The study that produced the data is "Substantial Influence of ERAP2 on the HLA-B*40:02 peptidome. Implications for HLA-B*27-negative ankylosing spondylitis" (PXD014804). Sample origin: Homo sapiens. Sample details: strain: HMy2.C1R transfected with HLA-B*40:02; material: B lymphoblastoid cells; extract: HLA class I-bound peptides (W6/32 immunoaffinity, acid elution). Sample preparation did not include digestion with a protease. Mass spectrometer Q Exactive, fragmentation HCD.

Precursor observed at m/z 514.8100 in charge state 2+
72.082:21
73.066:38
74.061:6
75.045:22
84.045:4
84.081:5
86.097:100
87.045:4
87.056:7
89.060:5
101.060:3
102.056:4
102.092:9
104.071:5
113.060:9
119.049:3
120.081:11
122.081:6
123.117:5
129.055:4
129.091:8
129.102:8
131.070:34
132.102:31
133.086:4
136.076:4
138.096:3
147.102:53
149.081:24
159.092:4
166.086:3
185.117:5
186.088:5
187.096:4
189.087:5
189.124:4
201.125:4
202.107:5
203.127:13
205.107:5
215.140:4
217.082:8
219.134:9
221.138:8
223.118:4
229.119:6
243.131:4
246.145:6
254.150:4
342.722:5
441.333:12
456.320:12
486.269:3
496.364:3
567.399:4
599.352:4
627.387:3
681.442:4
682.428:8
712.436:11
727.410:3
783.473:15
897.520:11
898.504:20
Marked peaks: 132.102 -> y1 | 246.145 -> y2 | 217.082 -> b2 | 486.269 -> b4 | 599.352 -> b5 | 712.436 -> b6 | 783.473 -> b7 | 897.520 -> b8 | 229.119 -> y2-NH3 | 682.428 -> y6-NH3 | 74.061 -> a1 | 189.087 -> a2 | 496.364 -> internal IRLL | 86.097 -> imm(L/I) | 87.056 -> imm(N)
Possible peptides:
- TDIRLLANL (confidence 99%)
Precursor error: +2.8 ppm
Explained intensity: 34%
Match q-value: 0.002
Taxon: Homo sapiens
Precursor neutral mass: 1027.605 Da
Residues the ladder does not order: T1-D2, I3-R4